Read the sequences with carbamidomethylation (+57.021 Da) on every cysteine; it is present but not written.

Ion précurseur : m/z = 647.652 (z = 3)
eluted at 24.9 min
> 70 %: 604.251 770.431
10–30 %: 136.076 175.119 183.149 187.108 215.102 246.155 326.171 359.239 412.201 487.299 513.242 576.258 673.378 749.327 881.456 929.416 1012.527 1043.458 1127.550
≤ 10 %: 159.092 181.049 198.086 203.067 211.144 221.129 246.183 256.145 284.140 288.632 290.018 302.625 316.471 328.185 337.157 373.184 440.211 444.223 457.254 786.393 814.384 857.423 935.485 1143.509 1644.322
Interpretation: TRDACPLDNQPWQLAR (prob. 99%)
Formula: C82H129N27O26S | Protein: RING-box protein HRT1 (HRT1, Q08273) | Protein positions: 103-118 | Taxon: Saccharomyces cerevisiae | Order taken from the database: T1-D3, P6-L7
Identified fragments:
159.092,immonium W
175.119,y1
183.149,int(PL-CO)
211.144,int(PL)
246.155,y2
256.145,int(PW-CO)
284.140,int(PW)
302.625,b5++
326.171,int(PLD)
359.239,y3
373.184,b3
412.201,int(QPW)
440.211,int(PLDN)
444.223,b4
487.299,y4
576.258,a5
604.251,b5
673.378,y5
770.431,y6
786.393,a7
814.384,b7
881.456,y7-NH3
929.416,b8
1012.527,y8
1043.458,b9
1127.550,y9

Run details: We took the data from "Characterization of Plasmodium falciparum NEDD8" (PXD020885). Biological source: Saccharomyces cerevisiae. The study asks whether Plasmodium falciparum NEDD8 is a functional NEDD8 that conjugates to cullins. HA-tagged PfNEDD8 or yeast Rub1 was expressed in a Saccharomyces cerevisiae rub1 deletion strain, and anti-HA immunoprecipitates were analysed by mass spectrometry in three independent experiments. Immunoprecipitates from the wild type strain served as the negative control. Sample details: strain: BY4741; material: anti-HA immunoprecipitate of cell lysate; genotype: rub1 deletion expressing HA-tagged yeast Rub1; treatment: anti-HA immunoprecipitation; medium: YPD; extract: in-gel tryptic digest. Digestion was done with trypsin. Recorded with HCD fragmentation (instrument: Q Exactive HF).